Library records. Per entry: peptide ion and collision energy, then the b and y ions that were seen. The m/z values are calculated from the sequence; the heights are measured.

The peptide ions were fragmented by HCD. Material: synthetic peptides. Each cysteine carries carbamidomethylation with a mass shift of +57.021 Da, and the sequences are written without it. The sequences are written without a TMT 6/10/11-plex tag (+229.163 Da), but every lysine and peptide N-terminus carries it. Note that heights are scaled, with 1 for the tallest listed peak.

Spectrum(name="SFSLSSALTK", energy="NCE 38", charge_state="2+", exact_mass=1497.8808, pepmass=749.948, moz=[376.276,317.202,477.323,551.303,464.271,835.509,664.387,590.407,909.488,751.419,661.445,748.477,838.451,1022.572,1035.625,948.593,1182.693,1123.620,418.258], h=[1.00,0.91,0.79,0.79,0.63,0.54,0.48,0.45,0.45,0.43,0.42,0.38,0.33,0.27,0.24,0.16,0.13,0.11,0.03], assignment=["y1","b1","y2","b3","b2","y6","b4","y3","b7","b5","y4","y5","b6","b8","y8","y7","y9","b9","y6^2"])

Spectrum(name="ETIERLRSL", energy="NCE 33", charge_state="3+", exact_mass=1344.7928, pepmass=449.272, moz=[460.260,573.345,322.714,494.301,488.319,429.748,359.213,702.387,219.134,375.235,132.102,486.290,387.235,443.777,564.340], h=[1.00,0.36,0.35,0.32,0.30,0.25,0.23,0.16,0.14,0.13,0.10,0.08,0.05,0.05,0.03], assignment=["b2","b3","y5^2","y8^2","y4","b5^2","b1","b4","y2","y3","y1","b6^2","y6^2","y7^2","b7^2"])

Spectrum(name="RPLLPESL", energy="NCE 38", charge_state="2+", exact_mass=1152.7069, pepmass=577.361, moz=[468.297,445.229,511.813,709.492,219.134,403.776,355.250,386.271,132.102,935.588,596.408,558.313,1022.620,348.177,483.324,768.450], h=[1.00,0.42,0.38,0.38,0.37,0.35,0.33,0.24,0.20,0.16,0.15,0.05,0.03,0.02,0.02,0.02], assignment=["b6^2","y4","b7^2","b4","y2","b5^2","b4^2","b1","y1","b6","b3","y5","b7","y3","b2","y7"])

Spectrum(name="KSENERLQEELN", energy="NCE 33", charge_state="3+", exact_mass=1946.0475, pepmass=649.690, moz=[133.061,851.462,246.145,908.004,402.255,523.798,294.218,786.941,601.848,337.734,459.276,658.390,722.420,901.474,1144.559], h=[1.00,0.68,0.27,0.27,0.23,0.18,0.16,0.14,0.11,0.07,0.07,0.07,0.07,0.02,0.02], assignment=["y1","b10^2","y2","b11^2","b3^2","b5^2","b1^2","b9^2","b6^2","b2^2","b4^2","b7^2","b8^2","y7","y9"])

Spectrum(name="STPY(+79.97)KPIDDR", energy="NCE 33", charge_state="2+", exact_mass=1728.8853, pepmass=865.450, moz=[290.146,175.119,418.250,1440.754,778.394,405.173,1312.650,1555.781,317.202,615.310,656.829,707.352,1325.727,720.881,1115.590,663.367,758.332], h=[1.00,0.60,0.43,0.38,0.21,0.19,0.19,0.18,0.17,0.15,0.09,0.08,0.08,0.07,0.06,0.04,0.04], assignment=["y2","y1","b2","b8","b9^2","y3","y8","b9","b1","y5","y8^2","y9^2","b7","b8^2","b5","b7^2","b4"])

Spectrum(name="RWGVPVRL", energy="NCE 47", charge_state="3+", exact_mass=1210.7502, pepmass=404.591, moz=[315.190,484.324,364.724,387.271,193.639,386.271,629.372,413.250,288.203,640.414,728.440,413.750,132.102,242.666,286.679,826.493,583.393,194.139], h=[1.00,0.74,0.61,0.46,0.41,0.30,0.28,0.25,0.23,0.15,0.12,0.10,0.08,0.08,0.06,0.05,0.03,0.02], assignment=["b3^2","y4","b4^2","y3","b1^2","b1","b3","b5^2","y2","y6","b4","y7^2","y1","y4^2","b2^2","y7","y5","y3^2"])

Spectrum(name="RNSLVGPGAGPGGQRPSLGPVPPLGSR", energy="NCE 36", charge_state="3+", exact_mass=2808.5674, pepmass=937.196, moz=[1092.614,1176.674,626.362,817.458,175.119,1006.045,1212.659,879.505,1318.235,1155.637,386.271,822.483,977.534,1079.621,799.499,994.553,1055.579,1112.121,529.309,569.830,739.407,1043.079,1138.653,313.685,541.319,992.589,1274.719,836.468,319.172,666.891,700.430,864.979,1081.632,1246.208,500.314,505.801,646.867,1477.807,759.431], h=[1.00,1.00,0.59,0.55,0.51,0.43,0.43,0.39,0.31,0.24,0.22,0.22,0.20,0.20,0.18,0.18,0.16,0.16,0.14,0.14,0.14,0.14,0.14,0.12,0.12,0.12,0.12,0.10,0.08,0.08,0.08,0.08,0.08,0.08,0.06,0.06,0.06,0.06,0.04], assignment=["b21^2","y12","y6","b15^2","y1","y22^2","y26^2","y9","b26^2","y25^2","b1","y8","y21^2","y11","b5","b19^2","y23^2","y24^2","y5","b10^2","b14^2","b20^2","b10","y6^2","b9^2","y10","b25^2","y17^2","y3","y13^2","b4","y18^2","b9","b24^2","b2","b8^2","b12^2","b14","y15^2"])

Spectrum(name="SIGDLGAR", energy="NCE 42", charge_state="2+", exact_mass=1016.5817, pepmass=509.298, moz=[416.262,602.335,175.119,317.202,772.440,487.308,430.286,715.419,588.310,303.178,701.394,246.156,531.289], h=[1.00,0.93,0.51,0.23,0.21,0.10,0.08,0.08,0.07,0.06,0.06,0.03,0.02], assignment=["y4","b4","y1","b1","b6","b3","b2","b5","y6","y3","y7","y2","y5"])

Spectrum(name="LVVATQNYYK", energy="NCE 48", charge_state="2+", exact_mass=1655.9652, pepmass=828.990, moz=[343.254,442.323,541.391,376.276,612.428,539.339,702.402,713.476,816.445,841.534], h=[1.00,0.64,0.26,0.20,0.12,0.11,0.04,0.03,0.02,0.01], assignment=["b1","b2","b3","y1","b4","y2","y3","b5","y4","b6"])

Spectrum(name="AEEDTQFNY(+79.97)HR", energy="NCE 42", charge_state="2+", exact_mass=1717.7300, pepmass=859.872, moz=[175.119,674.319,301.207,430.250,903.426,1045.425,559.292,312.178,775.367,1164.537,816.319,1050.494,669.250,555.208,1160.452], h=[1.00,0.67,0.38,0.32,0.31,0.25,0.17,0.16,0.14,0.13,0.11,0.11,0.10,0.08,0.04], assignment=["y1","b4","b1","b2","b6","y7","b3","y2","b5","b8","y5","b7","y4","y3","y8"])

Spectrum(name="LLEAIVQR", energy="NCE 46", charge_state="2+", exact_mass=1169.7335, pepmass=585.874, moz=[656.418,585.381,175.119,586.367,343.254,456.338,769.502,828.494,303.178,715.410,402.246,515.330,868.570,358.208], h=[1.00,0.87,0.61,0.41,0.39,0.24,0.24,0.14,0.10,0.09,0.08,0.04,0.03,0.02], assignment=["b4","b3","y1","y5","b1","b2","b5","y7","y2","y6","y3","y4","b6","y6^2"])

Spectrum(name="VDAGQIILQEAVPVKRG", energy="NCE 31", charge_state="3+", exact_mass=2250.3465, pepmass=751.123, moz=[785.519,813.467,444.266,478.316,700.383,904.551,926.551], h=[1.00,1.00,0.50,0.50,0.50,0.50,0.50], assignment=["y5","b6","b2","y7^2","b5","y15^2","b7"])